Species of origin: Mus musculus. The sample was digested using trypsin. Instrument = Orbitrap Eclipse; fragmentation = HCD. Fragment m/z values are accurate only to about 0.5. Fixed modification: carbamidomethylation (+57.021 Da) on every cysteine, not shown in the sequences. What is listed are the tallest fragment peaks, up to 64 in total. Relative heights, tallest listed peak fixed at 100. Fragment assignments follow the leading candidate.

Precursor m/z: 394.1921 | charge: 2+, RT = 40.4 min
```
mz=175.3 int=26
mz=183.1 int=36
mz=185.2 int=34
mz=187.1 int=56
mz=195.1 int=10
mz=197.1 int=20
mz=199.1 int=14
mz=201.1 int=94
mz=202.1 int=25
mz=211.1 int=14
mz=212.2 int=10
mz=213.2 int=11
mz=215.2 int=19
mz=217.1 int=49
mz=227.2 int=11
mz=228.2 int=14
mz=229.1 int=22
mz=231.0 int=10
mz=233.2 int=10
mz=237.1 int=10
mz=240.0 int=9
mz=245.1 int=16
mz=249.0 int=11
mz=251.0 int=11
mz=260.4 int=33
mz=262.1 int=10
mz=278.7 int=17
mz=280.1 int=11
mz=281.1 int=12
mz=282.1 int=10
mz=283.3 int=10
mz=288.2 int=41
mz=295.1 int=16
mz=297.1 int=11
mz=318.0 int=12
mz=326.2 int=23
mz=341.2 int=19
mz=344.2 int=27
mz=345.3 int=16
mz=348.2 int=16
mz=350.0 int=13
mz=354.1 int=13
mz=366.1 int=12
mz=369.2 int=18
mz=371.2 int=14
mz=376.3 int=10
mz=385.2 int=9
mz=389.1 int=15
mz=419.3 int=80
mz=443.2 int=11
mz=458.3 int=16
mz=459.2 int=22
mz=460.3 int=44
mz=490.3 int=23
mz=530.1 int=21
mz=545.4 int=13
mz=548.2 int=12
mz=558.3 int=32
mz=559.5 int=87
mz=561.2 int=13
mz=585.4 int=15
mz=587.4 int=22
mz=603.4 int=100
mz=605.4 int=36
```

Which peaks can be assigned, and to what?
m/z 288.2: y(2)
m/z 419.3: y(3)
m/z 548.2: y(4)
m/z 605.4: y(5)
m/z 183.1: b(2)
m/z 240.0: b(3)
m/z 369.2: b(4)
m/z 385.2: parent-H2O(2+)

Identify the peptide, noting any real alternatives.
(pyro)-QAGEMIR (probable, 95%)

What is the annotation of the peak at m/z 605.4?
Peak at m/z 605.4, assigned y(5): the last 5 residues (GEMIR), charge 1+.